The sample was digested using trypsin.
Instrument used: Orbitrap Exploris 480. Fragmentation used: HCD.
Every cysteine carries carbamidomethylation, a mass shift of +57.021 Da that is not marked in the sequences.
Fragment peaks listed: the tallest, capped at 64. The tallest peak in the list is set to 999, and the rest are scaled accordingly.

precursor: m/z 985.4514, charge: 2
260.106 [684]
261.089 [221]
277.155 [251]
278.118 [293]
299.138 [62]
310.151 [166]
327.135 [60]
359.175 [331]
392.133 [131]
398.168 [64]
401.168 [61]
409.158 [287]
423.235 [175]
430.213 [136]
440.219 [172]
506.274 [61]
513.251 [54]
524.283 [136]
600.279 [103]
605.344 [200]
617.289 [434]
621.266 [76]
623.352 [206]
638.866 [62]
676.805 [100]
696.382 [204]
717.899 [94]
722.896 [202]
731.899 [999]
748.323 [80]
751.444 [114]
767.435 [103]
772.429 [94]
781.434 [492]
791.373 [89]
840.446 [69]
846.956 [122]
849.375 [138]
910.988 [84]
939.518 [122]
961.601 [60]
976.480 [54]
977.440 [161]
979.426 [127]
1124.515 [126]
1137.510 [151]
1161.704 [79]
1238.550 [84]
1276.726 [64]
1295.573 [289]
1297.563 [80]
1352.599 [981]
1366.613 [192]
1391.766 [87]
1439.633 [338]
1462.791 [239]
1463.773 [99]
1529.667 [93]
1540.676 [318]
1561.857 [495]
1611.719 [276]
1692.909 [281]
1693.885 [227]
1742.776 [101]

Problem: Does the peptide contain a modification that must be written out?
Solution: No, there is none to report.

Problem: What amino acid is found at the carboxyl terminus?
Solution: That is arginine (R).

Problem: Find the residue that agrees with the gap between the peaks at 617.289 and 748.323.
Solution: The residue mass of methionine (M) is 131.040, which matches the gap of 131.034.

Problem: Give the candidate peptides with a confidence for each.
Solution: NLMATSPMFQTMPESER 90%

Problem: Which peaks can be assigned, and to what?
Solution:
  617.289 y5
  748.323 y6 +M
  849.375 y7 +T
  977.440 y8 +Q
  1124.515 y9 +F
  1352.599 y11 +PM
  676.805 y11²⁺
  1439.633 y12 +S
  1540.676 y13 +T
  1611.719 y14 +A
  1742.776 y15 +M
  359.175 b3 +NLM
  430.213 b4 +A
  513.251 b5-H2O
  600.279 b6-H2O

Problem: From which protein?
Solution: Cyclic nucleotide-binding domain protein (MXAN_2521, Q1D9D3), residues 296 to 312.

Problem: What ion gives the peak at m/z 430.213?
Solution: For m/z 430.213, the assignment is b4: the first 4 residues (NLMA), charge 1+.

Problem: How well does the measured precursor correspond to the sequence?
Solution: m/z calculated: 985.4445. Resulting error: +7.0 ppm.

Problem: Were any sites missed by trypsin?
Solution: There are none.